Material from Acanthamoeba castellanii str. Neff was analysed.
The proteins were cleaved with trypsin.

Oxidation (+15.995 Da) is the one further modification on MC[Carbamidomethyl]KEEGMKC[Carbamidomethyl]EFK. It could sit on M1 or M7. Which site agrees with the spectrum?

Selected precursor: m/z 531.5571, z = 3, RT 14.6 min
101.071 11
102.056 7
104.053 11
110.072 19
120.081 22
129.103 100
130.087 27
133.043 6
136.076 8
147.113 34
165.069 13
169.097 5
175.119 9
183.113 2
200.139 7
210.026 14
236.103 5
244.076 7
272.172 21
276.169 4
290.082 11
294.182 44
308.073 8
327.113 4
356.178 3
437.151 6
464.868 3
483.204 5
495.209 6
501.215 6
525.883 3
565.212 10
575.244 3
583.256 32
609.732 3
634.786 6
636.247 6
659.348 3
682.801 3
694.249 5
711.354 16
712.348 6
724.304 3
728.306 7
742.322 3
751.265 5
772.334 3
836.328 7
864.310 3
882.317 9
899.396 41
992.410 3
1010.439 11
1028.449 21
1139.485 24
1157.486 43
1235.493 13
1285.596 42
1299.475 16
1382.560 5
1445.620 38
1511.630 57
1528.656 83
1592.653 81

The modification is placed on M1, which gives M[Oxidation]C[Carbamidomethyl]KEEGMKC[Carbamidomethyl]EFK. The signal assigned to y7 at 899.396, y9 at 1157.486 and y10 at 1285.596 is compatible with M1 and not with M7.

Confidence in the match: 99%
Peaks accounted for: 102.06 is imm E, 104.05 is imm M, 120.08 is imm F, 129.10 is y1-H2O, 130.09 is y1-NH3, 133.04 is imm C(cam), 147.11 is y1, 244.08 is b2-CH4SO, 276.17 is y2-H2O, 290.08 is internal C[Carbamidomethyl]E, 294.18 is y2, 308.07 is b2, 356.18 is y5++, 437.15 is internal C[Carbamidomethyl]EF, 501.22 is b4-CH4SO, 525.88 is precursor-NH3+++, 565.21 is b4, 583.26 is y4, 634.79 is y10-NH3++, 694.25 is b5, 711.35 is y5, 751.27 is b6, 864.31 is b7-H2O, 882.32 is b7, 899.40 is y7, 992.41 is b8-H2O, 1010.44 is y8-H2O, 1028.45 is y8, 1139.49 is y9-H2O, 1157.49 is y9, 1235.49 is b10-CH4SO, 1285.60 is y10, 1299.48 is b10, 1382.56 is b11-CH4SO, 1445.62 is y11, 1592.65 is precursor